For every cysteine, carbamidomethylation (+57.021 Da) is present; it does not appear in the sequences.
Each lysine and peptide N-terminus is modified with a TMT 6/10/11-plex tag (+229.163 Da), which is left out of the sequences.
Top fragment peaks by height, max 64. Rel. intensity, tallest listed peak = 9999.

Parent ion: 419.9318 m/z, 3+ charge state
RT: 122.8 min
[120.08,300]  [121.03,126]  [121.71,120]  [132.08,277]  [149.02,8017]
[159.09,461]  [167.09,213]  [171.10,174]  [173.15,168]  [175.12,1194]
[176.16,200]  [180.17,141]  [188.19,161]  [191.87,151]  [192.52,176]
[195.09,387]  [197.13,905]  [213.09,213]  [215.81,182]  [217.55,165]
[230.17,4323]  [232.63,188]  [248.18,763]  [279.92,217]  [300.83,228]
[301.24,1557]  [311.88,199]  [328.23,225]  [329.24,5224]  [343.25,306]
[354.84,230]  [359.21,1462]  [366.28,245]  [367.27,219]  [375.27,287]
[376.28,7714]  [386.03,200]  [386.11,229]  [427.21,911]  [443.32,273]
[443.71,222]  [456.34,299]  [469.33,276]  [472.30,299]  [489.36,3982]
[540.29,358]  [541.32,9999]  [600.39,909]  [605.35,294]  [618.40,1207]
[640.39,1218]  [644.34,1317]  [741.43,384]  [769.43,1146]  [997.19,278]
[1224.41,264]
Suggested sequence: VPDVELK - 0.50; or VPDVEIK - 0.45
The I/L forms fit the peaks equally well.
Ion assignments under the best match: y1 at 376.28; y2 at 489.36; y3 at 618.40; b1 at 329.24; b3 at 541.32; b4 at 640.39; b5 at 769.43; y3-H2O at 600.39; a1 at 301.24; a5 at 741.43; internal-PD at 213.09; tag ion at 230.17

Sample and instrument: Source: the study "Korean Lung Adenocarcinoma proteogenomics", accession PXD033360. Sampled organism(s): Homo sapiens. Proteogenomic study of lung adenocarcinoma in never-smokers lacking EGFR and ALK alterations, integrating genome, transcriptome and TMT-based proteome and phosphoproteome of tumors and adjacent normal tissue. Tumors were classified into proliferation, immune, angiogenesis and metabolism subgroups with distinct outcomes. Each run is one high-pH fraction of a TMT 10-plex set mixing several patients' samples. The enzyme used for digestion was trypsin. The instrument was Q Exactive, and the fragmentation method was HCD.